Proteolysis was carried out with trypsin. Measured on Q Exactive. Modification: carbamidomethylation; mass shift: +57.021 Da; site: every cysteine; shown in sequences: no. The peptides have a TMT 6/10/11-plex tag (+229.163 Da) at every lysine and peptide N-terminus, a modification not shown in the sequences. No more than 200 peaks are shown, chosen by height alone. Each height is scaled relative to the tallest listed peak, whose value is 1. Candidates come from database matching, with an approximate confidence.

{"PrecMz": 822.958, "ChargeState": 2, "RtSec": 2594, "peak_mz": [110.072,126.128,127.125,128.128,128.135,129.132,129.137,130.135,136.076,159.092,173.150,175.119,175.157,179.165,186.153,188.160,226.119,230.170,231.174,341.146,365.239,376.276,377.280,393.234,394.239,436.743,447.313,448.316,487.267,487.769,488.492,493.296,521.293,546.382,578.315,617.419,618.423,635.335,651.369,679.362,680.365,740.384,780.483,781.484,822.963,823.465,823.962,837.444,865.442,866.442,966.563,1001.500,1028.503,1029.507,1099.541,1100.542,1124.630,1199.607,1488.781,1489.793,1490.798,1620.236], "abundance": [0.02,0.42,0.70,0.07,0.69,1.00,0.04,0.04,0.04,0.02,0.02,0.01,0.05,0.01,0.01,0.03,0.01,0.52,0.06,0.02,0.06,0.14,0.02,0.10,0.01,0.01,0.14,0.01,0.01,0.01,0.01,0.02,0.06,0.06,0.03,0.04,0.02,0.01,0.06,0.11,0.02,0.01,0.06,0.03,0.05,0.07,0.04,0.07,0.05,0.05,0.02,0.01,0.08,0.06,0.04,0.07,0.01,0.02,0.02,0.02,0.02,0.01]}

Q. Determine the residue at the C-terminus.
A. Lysine (K)

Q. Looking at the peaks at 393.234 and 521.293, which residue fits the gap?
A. Spacing 128.059 -> glutamine (Q), residue mass 128.059.

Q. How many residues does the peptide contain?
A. A total of 10 residues.

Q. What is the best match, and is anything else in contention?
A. YQGTWYAVAK
Certainty: almost certain, 99%

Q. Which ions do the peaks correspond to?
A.
y1: 376.276
y2: 447.313
y3: 546.382
y4: 617.419
y5: 780.483
y6: 966.563
y8: 1124.630
b1: 393.234
b2: 521.293
b3: 578.315
b4: 679.362
b5: 865.442
b6: 1028.503
b7: 1099.541
a1: 365.239
a2: 493.296
a4: 651.369
a5: 837.444
parent 2+: 822.963
imm. Y: 136.076
imm. W: 159.092
intact tag: 230.170
reporter ion: 126.128
reporter ion: 127.125
reporter ion: 128.128
reporter ion: 128.135
reporter ion: 129.132
reporter ion: 129.137
reporter ion: 130.135
intact tag isotope: 231.174
y1 isotope: 377.280
b1 isotope: 394.239
y2 isotope: 448.316
y4 isotope: 618.423
b4 isotope: 680.365
y5 isotope: 781.484
parent 2+ isotope: 823.465
parent 2+ 2nd isotope: 823.962
b6 isotope: 1029.507